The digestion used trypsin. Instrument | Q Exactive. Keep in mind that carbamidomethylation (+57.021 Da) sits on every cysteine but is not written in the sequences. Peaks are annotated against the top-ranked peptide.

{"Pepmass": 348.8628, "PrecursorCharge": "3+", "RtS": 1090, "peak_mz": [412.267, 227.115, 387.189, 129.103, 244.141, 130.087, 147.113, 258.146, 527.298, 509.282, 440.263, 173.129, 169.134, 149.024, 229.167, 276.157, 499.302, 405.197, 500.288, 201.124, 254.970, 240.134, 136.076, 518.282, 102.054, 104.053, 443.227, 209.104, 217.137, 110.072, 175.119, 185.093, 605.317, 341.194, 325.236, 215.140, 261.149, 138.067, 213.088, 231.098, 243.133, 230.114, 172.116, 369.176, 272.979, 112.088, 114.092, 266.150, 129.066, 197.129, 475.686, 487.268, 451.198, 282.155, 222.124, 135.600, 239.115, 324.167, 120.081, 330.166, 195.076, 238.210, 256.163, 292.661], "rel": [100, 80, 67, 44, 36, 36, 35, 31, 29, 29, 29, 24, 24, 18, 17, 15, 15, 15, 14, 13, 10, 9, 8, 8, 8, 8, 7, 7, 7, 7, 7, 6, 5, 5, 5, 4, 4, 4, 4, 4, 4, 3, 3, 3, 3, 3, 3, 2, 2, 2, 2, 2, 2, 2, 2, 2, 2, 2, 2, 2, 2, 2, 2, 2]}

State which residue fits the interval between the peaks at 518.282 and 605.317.
The step is 87.035; serine (S) has residue mass 87.032 and matches it.

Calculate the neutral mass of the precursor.
Evaluating 3 × (m/z − 1.00728) gives 1043.567 Da.

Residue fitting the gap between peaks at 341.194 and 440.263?
Between the peaks lies a gap of 99.069, matching valine (V), for which the residue mass is 99.068.

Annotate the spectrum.
y1: 147.113
y2: 276.157
y3: 405.197
y4: 518.282
y5: 605.317
b2: 244.141
b3: 341.194
b4: 440.263
b5: 527.298
y1-H2O: 129.103
y1-NH3: 130.087
y2-H2O: 258.146
y3-H2O: 387.189
b2-NH3: 227.115
b3-NH3: 324.167
b5-H2O: 509.282
a4: 412.267
a5: 499.302
internal-PV-CO: 169.134
internal-SI-CO: 173.129
internal-PV: 197.129
internal-SI: 201.124
internal-IE-CO: 215.140
internal-IE: 243.133
internal-SIE: 330.166
imm E: 102.054
imm R-NH3: 112.088

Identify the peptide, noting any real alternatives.
SRPVSIEEK
Reliability: confident

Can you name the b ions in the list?
b2, b3, b4 and b5.

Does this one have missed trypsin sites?
No missed cleavages.

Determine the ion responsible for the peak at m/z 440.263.
m/z 440.263 corresponds to b4, i.e. the first 4 residues (SRPV), charge 1+.